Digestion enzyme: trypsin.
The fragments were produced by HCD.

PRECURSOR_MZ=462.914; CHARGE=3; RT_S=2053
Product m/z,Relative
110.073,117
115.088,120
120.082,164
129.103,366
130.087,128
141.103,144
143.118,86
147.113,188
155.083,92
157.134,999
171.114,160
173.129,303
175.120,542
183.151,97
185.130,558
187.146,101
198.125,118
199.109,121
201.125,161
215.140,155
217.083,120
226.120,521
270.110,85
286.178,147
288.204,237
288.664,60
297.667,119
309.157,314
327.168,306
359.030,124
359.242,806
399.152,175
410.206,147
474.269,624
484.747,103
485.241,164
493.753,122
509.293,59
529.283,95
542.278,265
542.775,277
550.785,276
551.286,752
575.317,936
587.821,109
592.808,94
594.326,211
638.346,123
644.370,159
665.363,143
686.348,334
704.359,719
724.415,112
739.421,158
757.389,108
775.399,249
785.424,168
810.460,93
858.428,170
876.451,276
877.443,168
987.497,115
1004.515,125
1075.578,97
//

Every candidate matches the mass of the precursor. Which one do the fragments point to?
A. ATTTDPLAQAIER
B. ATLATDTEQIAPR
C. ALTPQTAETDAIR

Select C (ALTPQTAETDAIR). The matched b and y ions number 1 for A, 3 for B and 12 for C.

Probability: 0.99
Fragment annotation: {"157.134": "a2", "171.114": "int TP-CO", "175.120": "y1", "185.130": "b2", "187.146": "int LT-CO", "198.125": "int PQ-CO", "199.109": "int TP", "215.140": "int LT", "217.083": "int TD", "226.120": "int PQ", "286.178": "b3", "288.204": "y2", "309.157": "int TPQ-H2O", "327.168": "int TPQ", "359.242": "y3", "474.269": "y4", "493.753": "y9-H2O++", "542.278": "y10-H2O++", "542.775": "y10-NH3++", "551.286": "y10++", "575.317": "y5", "592.808": "y11-H2O++", "594.326": "b6-H2O", "665.363": "b7-H2O", "686.348": "y6-H2O", "704.359": "y6", "757.389": "y7-H2O", "775.399": "y7", "858.428": "y8-H2O", "876.451": "y8", "1004.515": "y9"}